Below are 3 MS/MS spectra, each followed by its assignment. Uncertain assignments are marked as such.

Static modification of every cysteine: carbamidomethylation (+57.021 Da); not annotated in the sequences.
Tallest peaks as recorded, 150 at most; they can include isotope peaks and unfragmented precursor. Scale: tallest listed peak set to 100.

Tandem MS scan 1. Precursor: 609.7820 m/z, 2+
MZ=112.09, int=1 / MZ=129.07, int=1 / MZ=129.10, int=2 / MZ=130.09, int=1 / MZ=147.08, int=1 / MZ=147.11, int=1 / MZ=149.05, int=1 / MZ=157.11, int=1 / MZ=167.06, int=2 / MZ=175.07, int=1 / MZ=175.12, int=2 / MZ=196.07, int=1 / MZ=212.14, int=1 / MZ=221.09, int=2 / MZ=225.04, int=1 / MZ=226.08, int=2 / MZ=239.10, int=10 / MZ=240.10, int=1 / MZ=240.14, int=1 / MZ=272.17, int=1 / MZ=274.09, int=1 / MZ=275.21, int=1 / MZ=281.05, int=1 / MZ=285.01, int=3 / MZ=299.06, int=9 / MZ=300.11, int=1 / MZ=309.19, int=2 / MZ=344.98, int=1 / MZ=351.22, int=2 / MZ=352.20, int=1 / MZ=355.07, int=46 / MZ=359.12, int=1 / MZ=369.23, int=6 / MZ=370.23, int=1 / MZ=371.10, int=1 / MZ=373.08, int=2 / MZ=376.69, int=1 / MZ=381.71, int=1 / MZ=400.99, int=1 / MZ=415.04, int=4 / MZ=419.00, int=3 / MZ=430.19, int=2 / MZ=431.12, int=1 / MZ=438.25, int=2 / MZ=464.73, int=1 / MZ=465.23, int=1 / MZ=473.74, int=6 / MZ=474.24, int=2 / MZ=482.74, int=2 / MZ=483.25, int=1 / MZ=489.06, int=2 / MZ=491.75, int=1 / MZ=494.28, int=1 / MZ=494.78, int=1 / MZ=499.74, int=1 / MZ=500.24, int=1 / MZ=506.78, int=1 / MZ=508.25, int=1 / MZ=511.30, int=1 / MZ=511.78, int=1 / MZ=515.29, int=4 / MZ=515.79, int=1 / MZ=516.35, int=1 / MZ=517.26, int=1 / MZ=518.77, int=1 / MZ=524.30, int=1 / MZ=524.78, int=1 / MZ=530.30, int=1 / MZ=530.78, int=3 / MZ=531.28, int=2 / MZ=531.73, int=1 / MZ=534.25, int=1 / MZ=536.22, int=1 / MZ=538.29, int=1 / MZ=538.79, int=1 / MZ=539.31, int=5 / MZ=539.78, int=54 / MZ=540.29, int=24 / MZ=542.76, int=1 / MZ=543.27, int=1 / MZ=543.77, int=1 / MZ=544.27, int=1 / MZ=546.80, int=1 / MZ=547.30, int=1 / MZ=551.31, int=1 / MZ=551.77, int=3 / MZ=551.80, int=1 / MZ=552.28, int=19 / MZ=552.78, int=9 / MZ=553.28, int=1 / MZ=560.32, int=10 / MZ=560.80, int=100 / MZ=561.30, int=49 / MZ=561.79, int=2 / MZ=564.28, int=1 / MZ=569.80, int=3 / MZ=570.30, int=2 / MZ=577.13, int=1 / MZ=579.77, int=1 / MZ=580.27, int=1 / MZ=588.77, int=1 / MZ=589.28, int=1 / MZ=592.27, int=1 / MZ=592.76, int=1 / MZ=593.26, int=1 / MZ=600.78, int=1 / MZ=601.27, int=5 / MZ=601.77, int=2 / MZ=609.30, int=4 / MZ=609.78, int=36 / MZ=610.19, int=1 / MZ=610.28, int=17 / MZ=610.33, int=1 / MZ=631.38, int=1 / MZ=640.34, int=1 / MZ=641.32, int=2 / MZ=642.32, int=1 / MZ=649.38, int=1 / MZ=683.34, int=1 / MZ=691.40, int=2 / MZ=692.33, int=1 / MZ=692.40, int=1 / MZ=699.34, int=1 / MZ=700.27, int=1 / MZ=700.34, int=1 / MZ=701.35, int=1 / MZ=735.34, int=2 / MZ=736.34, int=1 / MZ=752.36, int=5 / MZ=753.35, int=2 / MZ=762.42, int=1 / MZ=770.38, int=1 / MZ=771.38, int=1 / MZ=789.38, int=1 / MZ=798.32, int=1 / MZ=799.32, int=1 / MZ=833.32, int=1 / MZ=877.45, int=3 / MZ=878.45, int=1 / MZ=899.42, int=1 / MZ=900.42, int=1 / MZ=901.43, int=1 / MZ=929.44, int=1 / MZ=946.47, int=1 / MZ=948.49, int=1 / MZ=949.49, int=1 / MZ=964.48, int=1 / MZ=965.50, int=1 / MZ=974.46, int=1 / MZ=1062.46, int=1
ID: RHKTCPS[Phospho]PR 0.80; or RHKTCS[Phospho]PPR 0.15
These differ by one swap of neighbours.
Matched peaks under the best match: y1 at 175.12, y2 at 272.17, y4 at 536.22, y8 at 1062.46, y8^2+ at 531.73, b5 at 683.34, y1-18 at 157.11, y4-98 at 438.25, y6-98 at 699.34, y8-98 at 964.48, y8-98^2+ at 482.74, b8-98 at 946.47, b8-98^2+ at 473.74, precursor-98^2+ at 560.80, precursor-18^2+ at 600.78, precursor-17^2+ at 601.27, precursor^2+ at 609.78, immonium R-17 at 112.09, b8-98^2+ isotope at 474.24, y8-98^2+ isotope at 483.25, precursor-98^2+ isotope at 561.30, precursor-98^2+ 2nd isotope at 561.79, precursor-17^2+ isotope at 601.77, precursor^2+ isotope at 610.28, y6-98 isotope at 700.34, y6-98 2nd isotope at 701.35

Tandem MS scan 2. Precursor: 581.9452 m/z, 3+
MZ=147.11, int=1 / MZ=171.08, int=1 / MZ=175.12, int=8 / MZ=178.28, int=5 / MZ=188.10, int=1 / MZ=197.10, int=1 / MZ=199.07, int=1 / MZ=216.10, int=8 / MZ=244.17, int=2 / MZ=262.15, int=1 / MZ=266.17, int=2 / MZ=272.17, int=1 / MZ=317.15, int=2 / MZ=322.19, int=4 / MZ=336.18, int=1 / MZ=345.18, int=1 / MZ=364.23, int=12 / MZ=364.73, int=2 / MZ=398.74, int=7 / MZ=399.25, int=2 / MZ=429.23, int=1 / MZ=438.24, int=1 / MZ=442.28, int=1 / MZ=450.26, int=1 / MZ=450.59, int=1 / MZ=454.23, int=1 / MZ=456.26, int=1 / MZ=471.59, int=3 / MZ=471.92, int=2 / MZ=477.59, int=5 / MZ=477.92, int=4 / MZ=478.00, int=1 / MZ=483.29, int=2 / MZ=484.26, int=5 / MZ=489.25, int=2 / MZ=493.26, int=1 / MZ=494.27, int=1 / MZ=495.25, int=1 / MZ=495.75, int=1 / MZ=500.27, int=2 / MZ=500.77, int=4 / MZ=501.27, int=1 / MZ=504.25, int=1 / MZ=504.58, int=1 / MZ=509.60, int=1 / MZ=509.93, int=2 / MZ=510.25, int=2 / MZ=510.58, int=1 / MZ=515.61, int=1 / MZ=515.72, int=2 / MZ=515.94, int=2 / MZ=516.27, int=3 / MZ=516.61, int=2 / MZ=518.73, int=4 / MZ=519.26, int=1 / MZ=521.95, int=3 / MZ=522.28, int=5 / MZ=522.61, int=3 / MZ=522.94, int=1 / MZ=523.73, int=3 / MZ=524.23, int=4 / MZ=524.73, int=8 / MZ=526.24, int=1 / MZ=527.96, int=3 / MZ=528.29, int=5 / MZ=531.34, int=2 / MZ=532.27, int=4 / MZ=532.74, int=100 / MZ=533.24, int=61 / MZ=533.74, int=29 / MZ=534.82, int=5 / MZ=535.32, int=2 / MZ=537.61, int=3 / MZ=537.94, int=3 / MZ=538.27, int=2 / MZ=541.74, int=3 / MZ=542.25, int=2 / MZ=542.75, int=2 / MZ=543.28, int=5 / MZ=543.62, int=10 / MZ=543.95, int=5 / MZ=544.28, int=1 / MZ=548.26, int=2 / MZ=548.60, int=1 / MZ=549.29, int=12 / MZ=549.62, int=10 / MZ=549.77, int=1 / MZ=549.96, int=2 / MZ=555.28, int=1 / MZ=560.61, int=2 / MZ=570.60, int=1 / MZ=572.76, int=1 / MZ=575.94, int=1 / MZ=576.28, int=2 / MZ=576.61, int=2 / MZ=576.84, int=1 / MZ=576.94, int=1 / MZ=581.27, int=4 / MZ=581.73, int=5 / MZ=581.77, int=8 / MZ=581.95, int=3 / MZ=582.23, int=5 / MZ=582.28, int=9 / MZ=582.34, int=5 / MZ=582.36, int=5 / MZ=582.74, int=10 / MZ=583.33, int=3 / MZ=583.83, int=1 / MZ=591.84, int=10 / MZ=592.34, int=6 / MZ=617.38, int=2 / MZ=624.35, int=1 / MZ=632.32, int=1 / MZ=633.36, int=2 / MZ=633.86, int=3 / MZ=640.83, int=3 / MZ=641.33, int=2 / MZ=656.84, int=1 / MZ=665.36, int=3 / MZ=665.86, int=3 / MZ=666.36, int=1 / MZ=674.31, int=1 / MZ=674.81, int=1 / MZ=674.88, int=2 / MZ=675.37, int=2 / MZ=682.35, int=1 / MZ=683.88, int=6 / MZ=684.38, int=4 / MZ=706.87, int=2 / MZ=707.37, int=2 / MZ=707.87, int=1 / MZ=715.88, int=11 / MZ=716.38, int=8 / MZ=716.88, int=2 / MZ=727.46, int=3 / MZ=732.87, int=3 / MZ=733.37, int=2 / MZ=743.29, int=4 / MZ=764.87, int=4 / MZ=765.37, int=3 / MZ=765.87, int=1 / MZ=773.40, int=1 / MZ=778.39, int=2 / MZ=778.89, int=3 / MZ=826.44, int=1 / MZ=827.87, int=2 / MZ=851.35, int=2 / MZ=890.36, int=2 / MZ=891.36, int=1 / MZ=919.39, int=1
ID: TNTM[Oxidation]NGSKS[Phospho]PVISRR 0.95
Order not shown by the fragments: N5-S9, P10-V11, I12-R14
Matched peaks: y1 at 175.12, y4 at 531.34, y4^2+ at 266.17, y6 at 727.46, y6^2+ at 364.23, y11^2+ at 640.83, y13^2+ at 764.87, y13^3+ at 510.25, y14^3+ at 548.26, b2 at 216.10, b3 at 317.15, y7-98^2+ at 398.74, y10-98^2+ at 534.82, y11-98^2+ at 591.84, y11-17^2+ at 632.32, y12-98^2+ at 665.36, y13-98^2+ at 715.88, y13-64^2+ at 732.87, b2-17 at 199.07, b9-98 at 919.39, a2 at 188.10, precursor-98^3+ at 549.29, precursor-64^3+ at 560.61, precursor-18^3+ at 575.94, precursor-17^3+ at 576.28, precursor^3+ at 581.95, y6^2+ isotope at 364.73, y7-98^2+ isotope at 399.25, y13^3+ isotope at 510.58, y10-98^2+ isotope at 535.32, y14^3+ isotope at 548.60, precursor-98^3+ isotope at 549.62, precursor-98^3+ 2nd isotope at 549.96, precursor-17^3+ isotope at 576.61, precursor-17^3+ 2nd isotope at 576.94, y11-98^2+ isotope at 592.34, y11^2+ isotope at 641.33, y12-98^2+ isotope at 665.86, y12-98^2+ 2nd isotope at 666.36, y13-98^2+ isotope at 716.38, y13-98^2+ 2nd isotope at 716.88, y13-64^2+ isotope at 733.37, y13^2+ isotope at 765.37, y13^2+ 2nd isotope at 765.87

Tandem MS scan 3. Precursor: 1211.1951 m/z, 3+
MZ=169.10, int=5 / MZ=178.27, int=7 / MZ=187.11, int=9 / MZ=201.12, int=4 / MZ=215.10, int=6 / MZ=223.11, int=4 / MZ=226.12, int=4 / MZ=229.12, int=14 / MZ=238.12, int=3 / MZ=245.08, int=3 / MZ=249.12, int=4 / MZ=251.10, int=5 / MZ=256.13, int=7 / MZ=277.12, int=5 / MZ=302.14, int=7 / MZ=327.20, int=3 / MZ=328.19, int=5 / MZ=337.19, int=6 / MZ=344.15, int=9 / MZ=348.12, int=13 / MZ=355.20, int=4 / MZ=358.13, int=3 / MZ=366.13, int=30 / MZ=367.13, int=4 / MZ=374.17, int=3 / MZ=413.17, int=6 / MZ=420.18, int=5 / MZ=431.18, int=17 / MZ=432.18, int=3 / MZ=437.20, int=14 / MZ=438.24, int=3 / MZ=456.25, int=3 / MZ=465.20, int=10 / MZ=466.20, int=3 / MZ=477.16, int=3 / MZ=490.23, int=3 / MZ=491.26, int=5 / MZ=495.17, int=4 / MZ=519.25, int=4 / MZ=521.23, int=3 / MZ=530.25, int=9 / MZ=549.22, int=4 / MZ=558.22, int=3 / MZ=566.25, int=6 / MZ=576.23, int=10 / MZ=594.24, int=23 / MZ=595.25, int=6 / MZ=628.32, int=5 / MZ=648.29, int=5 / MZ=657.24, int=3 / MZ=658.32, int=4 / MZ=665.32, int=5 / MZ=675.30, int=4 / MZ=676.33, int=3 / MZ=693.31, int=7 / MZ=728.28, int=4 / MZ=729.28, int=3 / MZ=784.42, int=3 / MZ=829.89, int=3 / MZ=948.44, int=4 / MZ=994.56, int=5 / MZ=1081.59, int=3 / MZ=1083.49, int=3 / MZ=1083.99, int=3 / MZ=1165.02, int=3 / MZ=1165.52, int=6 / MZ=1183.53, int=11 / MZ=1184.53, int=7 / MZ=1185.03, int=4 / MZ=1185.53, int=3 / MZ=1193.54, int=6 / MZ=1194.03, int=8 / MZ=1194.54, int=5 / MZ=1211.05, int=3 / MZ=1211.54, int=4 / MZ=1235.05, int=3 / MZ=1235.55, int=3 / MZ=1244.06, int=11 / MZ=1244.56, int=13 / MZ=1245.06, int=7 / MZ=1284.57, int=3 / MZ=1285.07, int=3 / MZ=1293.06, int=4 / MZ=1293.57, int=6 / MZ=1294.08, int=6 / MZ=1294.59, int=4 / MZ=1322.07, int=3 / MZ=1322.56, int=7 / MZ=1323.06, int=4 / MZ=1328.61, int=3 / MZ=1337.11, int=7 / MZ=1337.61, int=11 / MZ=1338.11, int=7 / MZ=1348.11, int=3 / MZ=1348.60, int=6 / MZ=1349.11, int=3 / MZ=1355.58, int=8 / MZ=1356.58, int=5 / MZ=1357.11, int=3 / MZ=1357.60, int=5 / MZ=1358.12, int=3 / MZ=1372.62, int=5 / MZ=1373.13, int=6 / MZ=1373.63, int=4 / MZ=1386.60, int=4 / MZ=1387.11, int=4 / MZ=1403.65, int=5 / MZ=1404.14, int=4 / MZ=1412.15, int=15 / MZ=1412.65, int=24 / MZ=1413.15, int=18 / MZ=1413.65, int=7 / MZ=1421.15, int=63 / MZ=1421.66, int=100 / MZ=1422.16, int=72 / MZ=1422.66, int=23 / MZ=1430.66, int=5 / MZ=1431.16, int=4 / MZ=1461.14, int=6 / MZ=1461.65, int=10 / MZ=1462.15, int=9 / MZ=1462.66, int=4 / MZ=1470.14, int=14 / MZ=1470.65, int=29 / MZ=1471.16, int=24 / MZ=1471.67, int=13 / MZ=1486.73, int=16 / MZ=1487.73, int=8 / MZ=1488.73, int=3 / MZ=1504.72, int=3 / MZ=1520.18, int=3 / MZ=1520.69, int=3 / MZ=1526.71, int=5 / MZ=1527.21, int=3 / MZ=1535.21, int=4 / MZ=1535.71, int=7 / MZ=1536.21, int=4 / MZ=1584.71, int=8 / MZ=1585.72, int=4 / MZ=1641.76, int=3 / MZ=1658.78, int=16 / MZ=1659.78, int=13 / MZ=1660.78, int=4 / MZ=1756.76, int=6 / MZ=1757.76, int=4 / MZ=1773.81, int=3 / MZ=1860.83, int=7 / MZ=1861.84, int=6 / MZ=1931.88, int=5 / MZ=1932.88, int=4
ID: YSDVEVPASVTGYSFASDGDSGTCSPLRHS[Phospho]FQK 0.98
Order not shown by the fragments: Y1-S2, P7-S9, T11-D18, G19-D20, S21-K33
Matched peaks: y13 at 1584.71, y15 at 1756.76, y23^2+ at 1293.06, y27^2+ at 1470.14, b2 at 251.10, b3 at 366.13, b4 at 465.20, b5 at 594.24, b6 at 693.31, b9 at 948.44, y4-98 at 491.26, y5-98 at 628.32, y6-98 at 784.42, y8-98 at 994.56, y9-98 at 1081.59, y10-17 at 1322.56, y13-98 at 1486.73, y15-98 at 1658.78, y15-98^2+ at 829.89, y16-98 at 1773.81, y17-98 at 1860.83, y18-98 at 1931.88, y20-98^2+ at 1083.49, y21-98^2+ at 1165.02, y22-98^2+ at 1193.54, y23-98^2+ at 1244.06, y25-98^2+ at 1337.11, y26-98^2+ at 1372.62, y27-98^2+ at 1421.15, y27-18^2+ at 1461.14, y29-98^2+ at 1535.21, b3-18 at 348.12, b5-18 at 576.23, b6-18 at 675.30, a2 at 223.11, a4 at 437.20, a5 at 566.25, a6 at 665.32, int. PA at 169.10, int. SV at 187.11, int. VT at 201.12, int. DV at 215.10, int. VE at 229.12, int. PAS-18 at 238.12, int. PAS at 256.13, int. SDV at 302.14, int. VEV at 328.19, int. DVE at 344.15, int. VPAS at 355.20, int. SDVE at 431.18, int. PASVT at 456.25, b3 isotope at 367.13, int. SDVE isotope at 432.18, b4 isotope at 466.20, b5 isotope at 595.25, y20-98^2+ isotope at 1083.99, y21-98^2+ isotope at 1165.52, y22-98^2+ isotope at 1194.03, y22-98^2+ 2nd isotope at 1194.54, y23-98^2+ isotope at 1244.56, y23-98^2+ 2nd isotope at 1245.06, y23^2+ isotope at 1293.57, y23^2+ 2nd isotope at 1294.08, y23^2+ 3rd isotope at 1294.59, y25-98^2+ isotope at 1337.61, y25-98^2+ 2nd isotope at 1338.11, y26-98^2+ isotope at 1373.13, y26-98^2+ 2nd isotope at 1373.63, y27-98^2+ isotope at 1421.66, y27-98^2+ 2nd isotope at 1422.16, y27-98^2+ 3rd isotope at 1422.66, y27-18^2+ isotope at 1461.65, y27-18^2+ 2nd isotope at 1462.15, y27-18^2+ 3rd isotope at 1462.66, y27^2+ isotope at 1470.65, y27^2+ 2nd isotope at 1471.16, y27^2+ 3rd isotope at 1471.67, y13-98 isotope at 1487.73, y13-98 2nd isotope at 1488.73, y29-98^2+ isotope at 1535.71, y29-98^2+ 2nd isotope at 1536.21, y13 isotope at 1585.72, y15-98 isotope at 1659.78, y15-98 2nd isotope at 1660.78, y15 isotope at 1757.76, y17-98 isotope at 1861.84, y18-98 isotope at 1932.88

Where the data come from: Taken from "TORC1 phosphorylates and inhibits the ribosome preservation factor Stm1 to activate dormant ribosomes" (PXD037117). The study's record names Saccharomyces cerevisiae and Homo sapiens. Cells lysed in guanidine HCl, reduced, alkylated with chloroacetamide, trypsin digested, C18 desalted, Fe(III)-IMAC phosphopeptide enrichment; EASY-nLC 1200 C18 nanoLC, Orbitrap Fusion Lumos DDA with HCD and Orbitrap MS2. Instrument | Orbitrap Fusion Lumos.